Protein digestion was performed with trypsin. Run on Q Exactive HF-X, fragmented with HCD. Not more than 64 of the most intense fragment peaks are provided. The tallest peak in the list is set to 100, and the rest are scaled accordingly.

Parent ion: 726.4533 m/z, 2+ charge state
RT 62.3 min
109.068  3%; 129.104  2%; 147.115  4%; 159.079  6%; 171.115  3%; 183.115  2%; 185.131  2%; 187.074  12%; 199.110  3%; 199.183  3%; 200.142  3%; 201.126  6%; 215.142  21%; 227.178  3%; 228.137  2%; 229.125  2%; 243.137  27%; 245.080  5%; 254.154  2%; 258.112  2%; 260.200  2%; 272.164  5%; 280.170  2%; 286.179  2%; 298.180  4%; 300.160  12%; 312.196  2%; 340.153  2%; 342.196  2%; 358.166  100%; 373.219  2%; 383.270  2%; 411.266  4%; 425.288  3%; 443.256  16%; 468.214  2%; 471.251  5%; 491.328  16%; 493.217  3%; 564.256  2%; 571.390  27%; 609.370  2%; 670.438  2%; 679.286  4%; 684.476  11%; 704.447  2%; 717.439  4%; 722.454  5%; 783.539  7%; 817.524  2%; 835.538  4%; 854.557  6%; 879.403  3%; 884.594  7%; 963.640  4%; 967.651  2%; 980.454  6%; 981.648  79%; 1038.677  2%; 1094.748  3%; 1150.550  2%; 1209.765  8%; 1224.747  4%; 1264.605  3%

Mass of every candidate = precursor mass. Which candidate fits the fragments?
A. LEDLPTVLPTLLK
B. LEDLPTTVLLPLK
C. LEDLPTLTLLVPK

LEDLPTVLPTLLK, option A. Per candidate, the matched b and y ions number 12 for A, 10 for B and 10 for C.

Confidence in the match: near certain
Peaks accounted for: 129.104: y1-18, 147.115: y1, 171.115: PT-28 internal, 183.115: TV-18 internal, 199.110: PT internal, 199.183: LL-28 internal, 201.126: TV internal, 215.142: a2, 227.178: LL internal, 243.137: b2, 245.080: ED internal, 260.200: y2, 280.170: PTV-18 internal, 298.180: PTV internal, 312.196: LPT internal, 340.153: b3-18, 358.166: b3, 383.270: y7-18(2+), 411.266: LPTV internal, 443.256: a4, 471.251: b4, 491.328: y9(2+), 571.390: y5, 609.370: PTVLPT internal, 684.476: y6, 717.439: prec-18(2+), 783.539: y7, 884.594: y8, 963.640: y9-18, 981.648: y9, 1209.765: y11
Apparently also in the isolation window: QVGEAIAILALTPR (2+, m/z 726.44): 228.137: b2, 670.438: y6, 854.557: y8, 1038.677: y10, 1224.747: y12